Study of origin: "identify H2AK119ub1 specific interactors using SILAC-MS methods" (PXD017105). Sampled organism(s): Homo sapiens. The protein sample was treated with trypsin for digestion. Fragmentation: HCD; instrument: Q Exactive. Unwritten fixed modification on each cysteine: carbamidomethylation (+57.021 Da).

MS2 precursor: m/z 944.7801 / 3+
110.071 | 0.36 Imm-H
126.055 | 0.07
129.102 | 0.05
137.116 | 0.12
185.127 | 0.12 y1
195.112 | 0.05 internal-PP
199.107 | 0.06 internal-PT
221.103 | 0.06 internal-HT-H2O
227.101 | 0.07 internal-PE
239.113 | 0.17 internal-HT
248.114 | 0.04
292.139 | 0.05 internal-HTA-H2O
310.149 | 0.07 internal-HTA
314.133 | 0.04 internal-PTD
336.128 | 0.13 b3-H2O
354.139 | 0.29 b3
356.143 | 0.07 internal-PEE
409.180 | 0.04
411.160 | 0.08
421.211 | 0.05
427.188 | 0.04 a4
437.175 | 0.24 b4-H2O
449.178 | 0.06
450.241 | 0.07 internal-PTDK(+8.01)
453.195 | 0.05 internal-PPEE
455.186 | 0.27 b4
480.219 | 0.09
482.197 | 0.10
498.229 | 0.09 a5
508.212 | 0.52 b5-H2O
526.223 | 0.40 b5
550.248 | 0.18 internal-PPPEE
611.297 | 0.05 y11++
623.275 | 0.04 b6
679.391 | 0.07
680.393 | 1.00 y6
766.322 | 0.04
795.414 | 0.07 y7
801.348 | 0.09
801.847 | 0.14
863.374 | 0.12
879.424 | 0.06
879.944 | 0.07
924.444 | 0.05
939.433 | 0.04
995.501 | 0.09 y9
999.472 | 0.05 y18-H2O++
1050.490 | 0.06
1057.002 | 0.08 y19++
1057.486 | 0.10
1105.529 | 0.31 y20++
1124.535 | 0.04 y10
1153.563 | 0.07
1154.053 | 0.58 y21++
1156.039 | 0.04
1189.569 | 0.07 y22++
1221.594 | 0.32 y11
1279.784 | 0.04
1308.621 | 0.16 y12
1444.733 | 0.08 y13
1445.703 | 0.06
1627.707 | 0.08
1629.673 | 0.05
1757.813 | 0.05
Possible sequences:
#1 SEHTAPPPEEPTDK(+8.01)SPEAEDPLGVER(+10.01), 0.99
Mods: a heavy SILAC label on K14 and a heavy SILAC label on R26
Precursor error: -1.1 ppm
Explained intensity: 76%
Bond coverage: 13 of 25
Protein: Zinc finger protein 512B (ZNF512B, Q96KM6)
Residues: 651-676
Precursor neutral mass: 2831.318 Da
Order not fixed by the main ion series: S1-H3, P8-D13, A18-E19, P21-E25